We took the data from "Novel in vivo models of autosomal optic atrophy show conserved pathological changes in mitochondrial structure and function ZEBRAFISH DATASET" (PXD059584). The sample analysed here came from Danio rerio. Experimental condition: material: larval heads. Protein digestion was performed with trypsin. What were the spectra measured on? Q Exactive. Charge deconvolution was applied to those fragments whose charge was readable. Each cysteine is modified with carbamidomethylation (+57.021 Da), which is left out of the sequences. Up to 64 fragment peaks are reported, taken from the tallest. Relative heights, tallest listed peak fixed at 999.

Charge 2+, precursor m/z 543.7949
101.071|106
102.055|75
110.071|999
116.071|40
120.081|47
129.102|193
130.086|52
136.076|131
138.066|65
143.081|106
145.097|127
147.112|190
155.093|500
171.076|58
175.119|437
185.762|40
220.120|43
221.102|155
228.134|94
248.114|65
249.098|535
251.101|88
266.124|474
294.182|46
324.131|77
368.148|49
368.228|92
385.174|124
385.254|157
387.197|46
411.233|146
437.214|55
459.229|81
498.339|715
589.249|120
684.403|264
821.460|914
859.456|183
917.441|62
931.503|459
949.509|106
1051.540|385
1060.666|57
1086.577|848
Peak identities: [(101.071, "immonium Q"), (110.071, "immonium H"), (175.119, "y(1)"), (248.114, "b(2)-H2O"), (249.098, "b(2)-NH3"), (266.124, "b(2)"), (324.131, "HAD internal"), (368.228, "y(3)-NH3"), (385.174, "b(3)-H2O"), (385.254, "y(3)"), (411.233, "y(7)++"), (437.214, "HADI internal"), (498.339, "y(4)"), (589.249, "b(5)"), (684.403, "y(6)"), (821.460, "y(7)"), (931.503, "y(8)-H2O"), (949.509, "y(8)"), (1086.577, "prec")]
Peptide: HQHADIPLR, 99%
Monoisotopic mass: 1085.5730 Da
Intensity explained: 70%
Backbone bonds with an ion: 6 of 8
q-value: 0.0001
Protein match: Insulin-like growth factor 2 mRNA-binding protein 1 (igf2bp1, Q08CK7)
Protein's organism: Danio rerio
Order taken from the database: A4-D5, P7-L8